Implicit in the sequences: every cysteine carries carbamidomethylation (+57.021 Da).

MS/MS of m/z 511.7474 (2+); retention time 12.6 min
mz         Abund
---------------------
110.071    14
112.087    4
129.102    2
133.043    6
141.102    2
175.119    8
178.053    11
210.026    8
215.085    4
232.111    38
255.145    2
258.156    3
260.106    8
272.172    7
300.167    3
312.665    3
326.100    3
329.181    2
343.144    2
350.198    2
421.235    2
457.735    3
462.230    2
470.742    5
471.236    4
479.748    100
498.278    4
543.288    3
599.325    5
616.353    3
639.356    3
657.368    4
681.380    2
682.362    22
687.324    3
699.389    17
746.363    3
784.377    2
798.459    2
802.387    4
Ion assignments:
- 112.09: imm R-NH3
- 133.04: a1
- 175.12: y1
- 232.11: a2
- 255.15: y2-NH3
- 258.16: y4++
- 260.11: b2
- 272.17: y2
- 300.17: y5-NH3++
- 343.14: b3-CH4SO
- 479.75: precursor-CH4SO++
- 498.28: y4-NH3
- 599.33: y5-NH3
- 616.35: y5
- 687.32: b6-CH4SO
- 699.39: y6-CH4SO
- 746.36: y6-NH3
- 784.38: b7-CH4SO
- 798.46: y7-CH4SO
Best candidate: CVM[Oxidation]TSRPR
Estimated probability: 99%
Monoisotopic mass: 1021.4797 Da
Share of listed intensity explained: 68%
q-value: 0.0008
Organism: Mus musculus

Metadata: Organisms in this study: Acyrthosiphon pisum and Mus musculus. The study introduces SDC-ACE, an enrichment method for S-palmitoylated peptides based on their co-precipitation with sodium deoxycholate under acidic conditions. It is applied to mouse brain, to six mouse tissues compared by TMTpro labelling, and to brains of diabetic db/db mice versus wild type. Experimental condition: material: tissue membrane protein fraction (pooled TMT mix of six tissues); tmt channels: kidney, heart, brain, liver, brown adipose tissue, white adipose tissue (2 replicates each), tissue mixture; extract: SDC-ACE enriched de-palmitoylated peptides; method: TMTpro labelling, high pH RP fractionation, Orbitrap Exploris 480, HCD; fraction: high pH fraction 03. Protein digestion was performed with trypsin. Peptides were fragmented with HCD.